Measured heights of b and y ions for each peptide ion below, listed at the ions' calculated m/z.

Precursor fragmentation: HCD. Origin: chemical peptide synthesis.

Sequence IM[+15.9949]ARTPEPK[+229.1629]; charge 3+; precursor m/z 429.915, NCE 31
237.17   330 = y2^2
244.64   10 = b4^2
261.13   40 = b2
295.16   40 = b5^2
343.69   20 = b6^2
350.22   20 = y4^2
376.28   300 = y1
408.21   50 = b7^2
473.33   999 = y2
478.79   40 = y6^2
488.26   20 = b4
514.31   629 = y7^2
587.83   579 = y8^2
589.31   130 = b5
602.37   20 = y3
699.42   50 = y4
800.47   20 = y5
815.41   80 = b7

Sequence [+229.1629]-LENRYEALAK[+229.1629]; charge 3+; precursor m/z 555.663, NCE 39
280.70   10 = y3^2
343.25   290 = b1
371.72   370 = b4^2
376.28   539 = y1
447.31   999 = y2
453.26   40 = b5^2
472.30   450 = b2
517.78   410 = b6^2
540.32   70 = y7^2
553.30   180 = b7^2
560.40   480 = y3
586.34   130 = b3
597.35   529 = y8^2
609.84   160 = b8^2
631.43   470 = y4
645.36   110 = b9^2
661.87   140 = y9^2
760.48   180 = y5
923.54   150 = y6
1034.55   30 = b6
1105.58   20 = b7
1218.67   20 = b8
1289.71   30 = b9

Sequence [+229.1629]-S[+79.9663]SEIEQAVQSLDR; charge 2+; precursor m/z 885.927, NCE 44
175.12   999 = y1
290.15   70 = y2
397.17   90 = b1
403.23   50 = y3
490.26   100 = y4
613.24   110 = b3
717.39   60 = y6
726.33   80 = b4
788.43   80 = y7
855.37   60 = b5
916.48   100 = y8
983.43   30 = b6
1045.53   70 = y9
1158.61   40 = y10
1374.69   20 = y12

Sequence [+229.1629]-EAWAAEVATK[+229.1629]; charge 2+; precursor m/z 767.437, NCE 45
359.21   999 = b1
376.28   310 = y1
430.25   829 = b2
477.32   220 = y2
548.36   190 = y3
588.33   290 = y9^2
616.33   470 = b3
647.43   120 = y4
687.37   430 = b4
758.40   290 = b5
776.47   50 = y5
847.51   60 = y6
887.45   260 = b6
918.55   40 = y7
986.51   50 = b7
1057.55   20 = b8

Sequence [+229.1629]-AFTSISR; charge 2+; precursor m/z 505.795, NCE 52
175.12   999 = y1
262.15   190 = y2
301.21   889 = b1
375.24   50 = y3
448.28   589 = b2
462.27   90 = y4
549.32   519 = b3
563.31   60 = y5
636.36   250 = b4
710.38   40 = y6

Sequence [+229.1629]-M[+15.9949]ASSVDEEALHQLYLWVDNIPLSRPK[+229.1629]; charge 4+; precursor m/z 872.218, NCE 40
315.22   20 = y3^2
358.73   20 = y4^2
376.28   110 = y1
377.21   60 = b1
448.24   30 = b2
463.80   310 = y6^2
473.33   70 = y2
520.34   60 = y7^2
535.27   40 = b3
577.37   340 = y8^2
622.31   70 = b4
629.43   100 = y3
634.88   90 = y9^2
684.41   160 = y10^2
708.34   90 = b11^2
716.46   90 = y4
721.38   150 = b5
736.75   30 = y16^3
777.45   250 = y11^2
828.91   90 = b13^2
829.55   40 = y5
834.00   210 = y12^2
836.40   180 = b6
910.44   70 = b14^2
915.53   230 = y13^2
926.60   999 = y6
965.44   140 = b7
966.98   40 = b15^2
972.07   210 = y14^2
1036.10   100 = y15^2
1039.68   70 = y7
1094.49   130 = b8
1104.63   60 = y16^2
1153.73   200 = y8
1165.52   230 = b9
1268.75   230 = y9
1278.61   230 = b10
1367.82   180 = y10
1553.90   120 = y11
1666.98   50 = y12
1830.05   20 = y13

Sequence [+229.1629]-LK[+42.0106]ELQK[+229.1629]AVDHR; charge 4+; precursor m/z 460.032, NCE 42
156.59   10 = y2^2
175.12   290 = y1
257.18   50 = b2^2
312.18   999 = y2
321.70   30 = b3^2
343.25   190 = b1
427.20   50 = y3
477.79   80 = y6^2
513.36   410 = b2
526.27   30 = y4
541.82   60 = y7^2
597.31   70 = y5
620.91   30 = b6^2
642.40   430 = b3
656.42   20 = b7^2
755.49   40 = b4
883.55   10 = b5